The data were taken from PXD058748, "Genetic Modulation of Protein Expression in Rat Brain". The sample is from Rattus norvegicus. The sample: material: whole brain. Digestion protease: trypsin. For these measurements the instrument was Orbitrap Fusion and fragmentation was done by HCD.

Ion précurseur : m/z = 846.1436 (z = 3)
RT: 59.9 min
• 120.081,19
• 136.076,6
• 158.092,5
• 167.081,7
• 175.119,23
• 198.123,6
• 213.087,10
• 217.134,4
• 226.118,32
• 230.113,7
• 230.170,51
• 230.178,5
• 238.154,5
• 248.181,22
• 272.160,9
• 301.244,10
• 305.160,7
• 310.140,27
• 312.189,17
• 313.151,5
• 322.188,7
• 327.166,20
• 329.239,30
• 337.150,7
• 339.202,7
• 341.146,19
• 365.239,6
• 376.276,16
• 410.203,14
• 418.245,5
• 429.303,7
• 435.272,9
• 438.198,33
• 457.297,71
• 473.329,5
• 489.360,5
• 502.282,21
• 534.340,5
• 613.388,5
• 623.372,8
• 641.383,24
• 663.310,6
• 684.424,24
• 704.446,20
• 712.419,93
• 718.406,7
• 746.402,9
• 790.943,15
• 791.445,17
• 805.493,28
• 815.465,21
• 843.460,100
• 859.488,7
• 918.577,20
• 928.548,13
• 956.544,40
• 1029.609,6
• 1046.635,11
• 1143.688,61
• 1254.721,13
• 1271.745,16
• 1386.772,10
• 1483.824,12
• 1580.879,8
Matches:
1. [+229.1629]-VQPSAMLPPDQPQITGLVLFR - 99%
Modified residues: a TMT 6/10/11-plex tag on the N-terminus | Theoretical neutral mass: 2535.4086 Da | Error: +0.1 ppm | Backbone bonds with an ion: 18 of 20 | Protein match: Extracellular superoxide dismutase [Cu-Zn] (Sod3, Q08420) | Location: 72-92 | Measured neutral mass: 2535.409 Da
Labelled peaks:
  120.081 imm. F
  158.092 y(1)-NH3
  175.119 y(1)
  198.123 QP-CO internal
  213.087 PD internal
  226.118 QP internal
  230.170 intact tag
  272.160 ITG internal
  301.244 a(1)
  305.160 y(2)-NH3
  310.140 PPD internal
  313.151 QPS internal
  322.188 y(2)
  329.239 b(1)
  339.202 PQI internal
  341.146 PDQ internal
  418.245 y(3)-NH3
  429.303 a(2)
  435.272 y(3)
  438.198 PPDQ internal
  457.297 b(2)
  534.340 y(4)
  613.388 a(4)
  623.372 b(4)-H2O
  641.383 b(4)
  663.310 PPDQPQ internal
  684.424 a(5)
  704.446 y(6)
  712.419 b(5)
  790.943 y(14) 2+
  791.445 y(14) 2+ isotope
  805.493 y(7)
  815.465 a(6)
  843.460 b(6)
  918.577 y(8)
  928.548 a(7)
  956.544 b(7)
  1029.609 y(9)-NH3
  1046.635 y(9)
  1143.688 y(10)
  1254.721 y(11)-NH3
  1271.745 y(11)
  1386.772 y(12)
  1483.824 y(13)
  1580.879 y(14)